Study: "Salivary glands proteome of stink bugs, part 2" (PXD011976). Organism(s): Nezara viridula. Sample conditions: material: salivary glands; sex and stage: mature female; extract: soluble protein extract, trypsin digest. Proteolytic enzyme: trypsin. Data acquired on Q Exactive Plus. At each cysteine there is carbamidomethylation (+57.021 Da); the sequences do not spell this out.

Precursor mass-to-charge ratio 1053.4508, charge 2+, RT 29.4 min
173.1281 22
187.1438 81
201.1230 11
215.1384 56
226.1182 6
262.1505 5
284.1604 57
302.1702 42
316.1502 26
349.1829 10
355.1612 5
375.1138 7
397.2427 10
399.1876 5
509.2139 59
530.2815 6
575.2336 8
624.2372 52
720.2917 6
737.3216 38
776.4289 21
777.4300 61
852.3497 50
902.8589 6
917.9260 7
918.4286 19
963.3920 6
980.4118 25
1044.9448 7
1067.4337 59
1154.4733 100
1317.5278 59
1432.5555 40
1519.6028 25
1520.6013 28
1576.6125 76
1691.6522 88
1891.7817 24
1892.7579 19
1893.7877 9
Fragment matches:
mz,ion
262.1505,y2 +SR
349.1829,y3 +S
509.2139,y4 +C
624.2372,y5 +D
737.3216,y6 +L
852.3497,y7 +D
980.4118,y8 +Q
1067.4337,y9 +S
1154.4733,y10 +S
1317.5278,y11 +Y
1432.5555,y12 +D
1519.6028,y13 +S
1576.6125,y14 +G
1691.6522,y15 +D
902.8589,y16²⁺ +I
1891.7817,y17 +S
215.1384,b2 +TL
302.1702,b3 +S
530.2815,b5 +ID
720.2917,y6-NH3
963.3920,y8-NH3
284.1604,b3-H2O
397.2427,b4-H2O
187.1438,a2
1044.9448,precursor-NH3²⁺
173.1281,internal LS-CO
201.1230,internal LS
316.1502,internal SID
375.1138,internal DGSD
1520.6013,y13 iso1
What it could be:
* TLSIDGSDYSSQDLDCSSR - very strong
Mods: only the fixed ones
Theoretical neutral mass: 2104.8855 Da
Precursor mass error: +0.7 ppm
Share of listed intensity explained: 87%
Protein match: Uncharacterized protein (NEZAVI_LOCUS12840, A0A9P0HLX6)
Taxon: Nezara viridula
Residues whose order the peaks leave open: T1-L2, S18-R19